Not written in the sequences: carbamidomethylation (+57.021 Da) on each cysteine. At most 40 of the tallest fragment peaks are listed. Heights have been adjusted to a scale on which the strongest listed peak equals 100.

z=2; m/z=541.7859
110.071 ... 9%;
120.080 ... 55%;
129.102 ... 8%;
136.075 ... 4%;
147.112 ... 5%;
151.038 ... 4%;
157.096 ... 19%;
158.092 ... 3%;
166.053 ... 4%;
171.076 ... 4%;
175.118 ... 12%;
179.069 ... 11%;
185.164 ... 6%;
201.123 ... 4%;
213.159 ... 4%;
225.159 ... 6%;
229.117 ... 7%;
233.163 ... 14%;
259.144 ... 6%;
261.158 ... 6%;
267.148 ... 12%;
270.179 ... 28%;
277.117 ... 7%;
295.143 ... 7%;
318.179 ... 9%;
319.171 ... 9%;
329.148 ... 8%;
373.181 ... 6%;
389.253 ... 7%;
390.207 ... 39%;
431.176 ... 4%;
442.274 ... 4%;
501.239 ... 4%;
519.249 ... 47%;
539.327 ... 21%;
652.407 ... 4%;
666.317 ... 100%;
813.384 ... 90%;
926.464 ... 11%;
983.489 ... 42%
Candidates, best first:
- VGLFFEAGSR	high, 99%
PTMs: none
Theoretical neutral mass: 1081.5556 Da
Matched intensity: 82%
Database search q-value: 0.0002
Measured neutral mass: 1081.557 Da
What each peak is: 175.12 [y1], 319.17 [y3], 390.21 [y4], 519.25 [y5], 666.32 [y6], 813.38 [y7], 926.46 [y8], 983.49 [y9], 157.10 [b2], 270.18 [b3], 158.09 [y1-17], 373.18 [y4-17], 501.24 [y5-18], 129.10 [a2], 233.16 [LF-28 internal], 261.16 [LF internal], 267.15 [FF-28 internal], 277.12 [FE internal], 295.14 [FF internal], 318.18 [GLF internal], 120.08 [imm. F]
Likely interfering peptide: DSLDLPPIGR, 2+, precursor 541.80. Ions: 431.18 [b4], 442.27 [y4], 539.33 [y5], 652.41 [y6]

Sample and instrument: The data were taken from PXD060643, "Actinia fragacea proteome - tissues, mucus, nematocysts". Species sampled: Actinia fragacea. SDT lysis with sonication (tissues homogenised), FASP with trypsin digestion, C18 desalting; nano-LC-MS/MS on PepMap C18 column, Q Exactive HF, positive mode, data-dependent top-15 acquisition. Recorded for this sample: extract: SDT buffer protein extract, trypsin digest. Cleaved with trypsin. The mass spectrometer used for acquisition was Q Exactive HF.